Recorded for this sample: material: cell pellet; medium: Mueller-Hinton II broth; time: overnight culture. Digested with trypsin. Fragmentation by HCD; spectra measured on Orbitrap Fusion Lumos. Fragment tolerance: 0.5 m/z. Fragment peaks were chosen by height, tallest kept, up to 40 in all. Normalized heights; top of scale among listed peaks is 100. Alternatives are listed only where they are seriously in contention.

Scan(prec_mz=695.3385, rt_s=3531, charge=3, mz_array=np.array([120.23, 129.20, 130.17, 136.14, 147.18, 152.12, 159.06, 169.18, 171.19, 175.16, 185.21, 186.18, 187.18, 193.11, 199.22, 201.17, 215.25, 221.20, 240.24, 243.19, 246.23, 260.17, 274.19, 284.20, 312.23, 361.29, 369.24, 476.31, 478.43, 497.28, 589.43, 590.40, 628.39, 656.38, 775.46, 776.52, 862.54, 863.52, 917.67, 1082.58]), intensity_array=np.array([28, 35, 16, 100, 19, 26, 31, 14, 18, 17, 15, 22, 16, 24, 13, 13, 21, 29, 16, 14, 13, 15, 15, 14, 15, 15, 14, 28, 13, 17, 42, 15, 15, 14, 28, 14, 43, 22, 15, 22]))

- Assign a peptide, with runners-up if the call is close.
  [-17.0265]-QKEQFSDGVGYSWIDTLK [99%]

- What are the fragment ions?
  120.23 imm(F) | 129.20 y1-H2O | 136.14 imm(Y) | 147.18 y1 | 159.06 imm(W) | 185.21 b3(2+) | 240.24 b2 | 243.19 y2-NH3 | 260.17 y2 | 361.29 y3 | 369.24 b3 | 476.31 y4 | 497.28 b4 | 589.43 y5 | 590.40 y5 M+1 | 775.46 y6 | 776.52 y6 M+1 | 862.54 y7 | 863.52 y7 M+1 | 1082.58 y9